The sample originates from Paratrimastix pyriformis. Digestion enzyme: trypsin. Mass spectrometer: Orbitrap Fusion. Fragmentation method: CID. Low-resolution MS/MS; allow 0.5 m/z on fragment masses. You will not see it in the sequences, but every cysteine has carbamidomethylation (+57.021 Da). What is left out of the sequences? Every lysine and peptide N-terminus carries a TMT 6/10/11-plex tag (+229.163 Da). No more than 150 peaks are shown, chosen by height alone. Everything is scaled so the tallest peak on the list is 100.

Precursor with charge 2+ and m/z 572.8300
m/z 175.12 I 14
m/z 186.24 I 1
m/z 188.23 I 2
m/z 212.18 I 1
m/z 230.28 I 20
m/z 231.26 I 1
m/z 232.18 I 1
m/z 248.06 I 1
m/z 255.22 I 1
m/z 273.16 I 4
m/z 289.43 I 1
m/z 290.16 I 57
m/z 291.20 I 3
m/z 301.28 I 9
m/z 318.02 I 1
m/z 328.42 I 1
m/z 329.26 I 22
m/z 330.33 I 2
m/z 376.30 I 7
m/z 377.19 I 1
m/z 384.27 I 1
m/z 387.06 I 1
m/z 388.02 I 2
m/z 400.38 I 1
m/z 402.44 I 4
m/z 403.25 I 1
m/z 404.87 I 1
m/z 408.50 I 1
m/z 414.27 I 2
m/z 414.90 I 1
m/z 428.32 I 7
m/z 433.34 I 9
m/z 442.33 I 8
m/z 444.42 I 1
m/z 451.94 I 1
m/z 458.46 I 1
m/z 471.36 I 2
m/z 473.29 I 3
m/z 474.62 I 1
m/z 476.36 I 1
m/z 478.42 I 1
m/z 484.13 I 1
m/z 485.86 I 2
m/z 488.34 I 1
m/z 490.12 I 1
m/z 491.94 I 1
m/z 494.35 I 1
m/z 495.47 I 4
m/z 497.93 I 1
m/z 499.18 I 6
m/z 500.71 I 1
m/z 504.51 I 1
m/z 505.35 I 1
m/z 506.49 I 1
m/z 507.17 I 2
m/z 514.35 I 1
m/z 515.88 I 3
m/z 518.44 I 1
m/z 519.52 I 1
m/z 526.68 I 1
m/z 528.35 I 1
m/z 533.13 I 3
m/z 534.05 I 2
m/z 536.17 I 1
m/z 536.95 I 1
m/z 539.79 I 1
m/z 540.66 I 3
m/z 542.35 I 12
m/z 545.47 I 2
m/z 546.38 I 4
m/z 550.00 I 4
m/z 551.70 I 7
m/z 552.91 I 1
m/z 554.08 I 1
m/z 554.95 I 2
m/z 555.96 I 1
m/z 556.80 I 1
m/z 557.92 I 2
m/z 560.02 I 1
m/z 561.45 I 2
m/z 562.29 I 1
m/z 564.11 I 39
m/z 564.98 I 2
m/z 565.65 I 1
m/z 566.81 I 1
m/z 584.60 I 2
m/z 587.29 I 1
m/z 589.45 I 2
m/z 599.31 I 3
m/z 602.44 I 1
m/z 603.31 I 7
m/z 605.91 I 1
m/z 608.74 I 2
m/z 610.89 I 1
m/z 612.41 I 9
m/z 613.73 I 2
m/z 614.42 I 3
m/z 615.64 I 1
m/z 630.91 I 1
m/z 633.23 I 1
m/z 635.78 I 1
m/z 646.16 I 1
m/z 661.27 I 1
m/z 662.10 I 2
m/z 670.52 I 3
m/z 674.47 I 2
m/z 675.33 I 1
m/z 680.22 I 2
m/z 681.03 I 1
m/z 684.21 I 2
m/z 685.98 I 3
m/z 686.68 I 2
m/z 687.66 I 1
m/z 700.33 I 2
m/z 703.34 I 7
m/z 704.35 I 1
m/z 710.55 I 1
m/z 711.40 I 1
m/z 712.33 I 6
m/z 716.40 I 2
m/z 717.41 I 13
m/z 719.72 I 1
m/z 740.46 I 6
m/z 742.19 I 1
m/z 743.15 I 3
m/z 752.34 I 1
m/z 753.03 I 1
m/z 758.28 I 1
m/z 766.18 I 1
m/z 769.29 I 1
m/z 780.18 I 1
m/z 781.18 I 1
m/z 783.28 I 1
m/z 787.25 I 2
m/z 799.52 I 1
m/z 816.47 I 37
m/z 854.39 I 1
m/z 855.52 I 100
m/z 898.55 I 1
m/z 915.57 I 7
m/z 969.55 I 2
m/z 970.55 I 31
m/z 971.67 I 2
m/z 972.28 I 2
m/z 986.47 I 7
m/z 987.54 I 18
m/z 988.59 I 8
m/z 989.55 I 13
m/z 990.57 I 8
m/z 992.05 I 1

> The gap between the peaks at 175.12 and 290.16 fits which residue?
The observed gap, 115.04, agrees with the residue mass of aspartate (D), 115.03.

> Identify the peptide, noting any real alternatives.
VIGLQDDR - near certain, 99%

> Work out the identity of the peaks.
855.52 b6; 290.16 y2; 564.11 precursor-H2O^2; 816.47 y7; 970.55 b7; 329.26 b1; 175.12 y1; 612.41 b4; 301.28 a1; 442.33 b2; 703.34 y6; 740.46 b5; 273.16 y2-NH3; 414.27 a2; 971.67 b7 isotope; 704.35 y6 isotope

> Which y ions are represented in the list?
y1, y2, y6 and y7.

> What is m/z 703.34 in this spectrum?
m/z 703.34 is assigned as y6, that is, the last 6 residues (GLQDDR), charge 1+.